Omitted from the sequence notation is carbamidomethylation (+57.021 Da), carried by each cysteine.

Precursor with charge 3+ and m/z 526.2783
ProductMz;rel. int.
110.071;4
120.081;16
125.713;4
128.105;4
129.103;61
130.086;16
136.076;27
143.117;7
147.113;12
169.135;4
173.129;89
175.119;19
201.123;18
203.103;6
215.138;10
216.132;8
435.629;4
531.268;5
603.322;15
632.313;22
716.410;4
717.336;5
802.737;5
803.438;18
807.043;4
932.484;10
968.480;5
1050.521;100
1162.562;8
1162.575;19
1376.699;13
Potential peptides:
#1 TVLTTEESIGENKR	high, 99%
Molecular formula: C65H113N19O26
Precursor error: +1.7 ppm
Bond coverage: 9 of 13
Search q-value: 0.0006
Precursor neutral mass: 1575.813 Da
Ions assigned:
173.129  a2
632.313  y11++
175.119  y1
1162.575  y10
201.123  b2
803.438  y7
603.322  y5
1376.699  y12
932.484  y8
215.138  LT internal
203.103  TT internal
531.268  y9++
716.410  y6

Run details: The sample was taken from Arabidopsis thaliana. Conditions of this sample: material: seedlings; time: 14 days; extract: anti-GFP co-immunoprecipitate. Protein cleavage by trypsin. The instrument was Q Exactive. Processing: isotope clusters collapsed and converted to charge 1; other peaks left as measured.